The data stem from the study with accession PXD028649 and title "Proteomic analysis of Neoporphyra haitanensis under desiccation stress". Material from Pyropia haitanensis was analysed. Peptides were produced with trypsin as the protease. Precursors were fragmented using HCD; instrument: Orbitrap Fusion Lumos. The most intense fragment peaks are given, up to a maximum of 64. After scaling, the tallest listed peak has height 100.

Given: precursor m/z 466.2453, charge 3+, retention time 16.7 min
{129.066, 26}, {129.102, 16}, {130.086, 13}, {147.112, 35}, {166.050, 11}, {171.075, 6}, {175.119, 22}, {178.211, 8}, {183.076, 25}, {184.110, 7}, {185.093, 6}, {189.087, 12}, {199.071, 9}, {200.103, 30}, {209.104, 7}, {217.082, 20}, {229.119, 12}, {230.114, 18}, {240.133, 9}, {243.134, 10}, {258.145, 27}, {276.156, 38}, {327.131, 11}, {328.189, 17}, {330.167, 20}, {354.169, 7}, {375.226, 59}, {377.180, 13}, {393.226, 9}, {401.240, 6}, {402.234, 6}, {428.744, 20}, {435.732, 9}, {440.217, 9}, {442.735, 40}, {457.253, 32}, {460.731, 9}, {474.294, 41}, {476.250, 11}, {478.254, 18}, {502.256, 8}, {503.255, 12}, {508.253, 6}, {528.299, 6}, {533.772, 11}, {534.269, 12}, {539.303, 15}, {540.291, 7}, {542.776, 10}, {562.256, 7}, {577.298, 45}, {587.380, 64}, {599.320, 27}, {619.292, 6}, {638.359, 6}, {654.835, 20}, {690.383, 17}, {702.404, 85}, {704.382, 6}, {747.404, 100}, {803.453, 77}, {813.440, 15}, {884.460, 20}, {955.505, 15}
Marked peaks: 175.119 [y1], 377.180 [y3], 476.250 [y4], 577.298 [y5], 690.383 [y6], 747.404 [y7], 884.460 [y8], 442.735 [y8 2+], 955.505 [y9], 478.254 [y9 2+], 542.776 [y10 2+], 599.320 [y11 2+], 200.103 [b2], 230.114 [y4-NH3 2+], 533.772 [y10-H2O 2+], 654.835 [y12-NH3 2+], 183.076 [b2-NH3], 401.240 [int. ITVS], 534.269 [y10-H2O 2+ isotope]
Possible identities:
  AQLEAHGITVSDR (0.99)
Modified residues: none; Calculated monoisotopic mass: 1395.7106 Da; Precursor mass error: +2.5 ppm; Bonds covered: 10 of 12; Precursor neutral mass: 1395.714 Da